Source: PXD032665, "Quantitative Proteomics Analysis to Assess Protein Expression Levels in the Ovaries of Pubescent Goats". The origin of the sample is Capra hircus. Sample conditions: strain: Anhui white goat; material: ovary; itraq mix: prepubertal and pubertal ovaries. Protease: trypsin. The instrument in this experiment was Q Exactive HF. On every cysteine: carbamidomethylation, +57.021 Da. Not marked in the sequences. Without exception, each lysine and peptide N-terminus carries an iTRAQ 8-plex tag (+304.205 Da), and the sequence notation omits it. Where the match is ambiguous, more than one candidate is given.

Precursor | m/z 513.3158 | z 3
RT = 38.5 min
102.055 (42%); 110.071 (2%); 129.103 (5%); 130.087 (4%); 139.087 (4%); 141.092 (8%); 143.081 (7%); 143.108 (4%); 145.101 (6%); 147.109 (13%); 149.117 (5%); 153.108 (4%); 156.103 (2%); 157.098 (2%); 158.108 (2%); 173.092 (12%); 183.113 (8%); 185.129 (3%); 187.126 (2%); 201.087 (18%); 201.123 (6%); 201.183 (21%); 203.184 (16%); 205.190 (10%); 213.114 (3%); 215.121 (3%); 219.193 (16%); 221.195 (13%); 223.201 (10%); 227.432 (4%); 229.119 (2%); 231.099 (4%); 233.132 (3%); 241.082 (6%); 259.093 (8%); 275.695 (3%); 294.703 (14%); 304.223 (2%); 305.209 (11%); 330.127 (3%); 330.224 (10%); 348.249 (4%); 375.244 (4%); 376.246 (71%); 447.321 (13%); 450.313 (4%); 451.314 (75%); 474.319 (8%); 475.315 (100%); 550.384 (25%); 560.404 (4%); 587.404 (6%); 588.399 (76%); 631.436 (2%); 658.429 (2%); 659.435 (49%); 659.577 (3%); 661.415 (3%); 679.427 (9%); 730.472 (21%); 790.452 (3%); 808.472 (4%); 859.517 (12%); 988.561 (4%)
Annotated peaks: 451.314 y1 | 550.384 y2 | 275.695 y2^2 | 679.427 y3 | 808.472 y4 | 376.246 b1 | 475.315 b2 | 588.399 b3 | 659.435 b4 | 730.472 b5 | 859.517 b6 | 988.561 b7 | 661.415 y3-H2O | 790.452 y4-H2O | 348.249 a1 | 447.321 a2 | 560.404 a3 | 631.436 a4 | 143.081 int. AA | 173.092 int. AE-CO | 185.129 int. LA | 201.087 int. AE | 201.123 int. EV-CO | 229.119 int. EV | 231.099 int. EE-CO | 241.082 int. EE-H2O | 259.093 int. EE | 330.127 int. AEE | 102.055 E immonium | 305.209 whole tag
Proposed peptide: AVLAAEEVK
Confidence in the match: 99%
Other candidates: n/a
Elemental formula: C55[13C]14H120N16[15N]2O20
Error: -5.3 ppm
Matched intensity: 73%